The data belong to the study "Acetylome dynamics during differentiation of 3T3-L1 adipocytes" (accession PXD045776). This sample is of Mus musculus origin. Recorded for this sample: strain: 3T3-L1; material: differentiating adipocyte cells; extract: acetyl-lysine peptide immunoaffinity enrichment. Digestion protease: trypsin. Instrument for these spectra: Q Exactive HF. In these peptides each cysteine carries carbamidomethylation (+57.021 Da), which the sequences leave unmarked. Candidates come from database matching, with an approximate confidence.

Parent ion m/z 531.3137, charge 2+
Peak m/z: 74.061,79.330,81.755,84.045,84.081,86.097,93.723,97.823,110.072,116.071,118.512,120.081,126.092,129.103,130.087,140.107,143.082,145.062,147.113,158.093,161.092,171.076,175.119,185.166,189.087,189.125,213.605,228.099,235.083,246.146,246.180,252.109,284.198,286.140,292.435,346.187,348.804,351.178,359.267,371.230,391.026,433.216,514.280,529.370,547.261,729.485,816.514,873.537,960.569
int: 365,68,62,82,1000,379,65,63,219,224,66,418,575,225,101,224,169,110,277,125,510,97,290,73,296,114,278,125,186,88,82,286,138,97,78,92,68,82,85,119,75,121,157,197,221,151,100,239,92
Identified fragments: 84.081 immonium K-NH3, 126.092 immonium K(ac)-NH3, 161.092 a2, 86.097 immonium L/I, 74.061 a1, 189.087 b2, 147.113 y1, 873.537 y8, 129.103 y1-H2O, 529.370 y4, 729.485 y6, 228.099 b3-H2O, 371.230 int SIK(+42.01), 130.087 y1-NH3, 816.514 y7, 171.076 b2-H2O, 960.569 y9, 359.267 y3, 246.180 y2
Candidates, best first:
1. TSGSSIK(+42.01)IVK [confident, 99%]
Bond coverage: 8 of 9
Protein: ATP synthase F(1) complex subunit epsilon, mitochondrial (Atp5f1e, P56382)
Residues: 38-47
Residues whose order the peaks leave open: S5-I6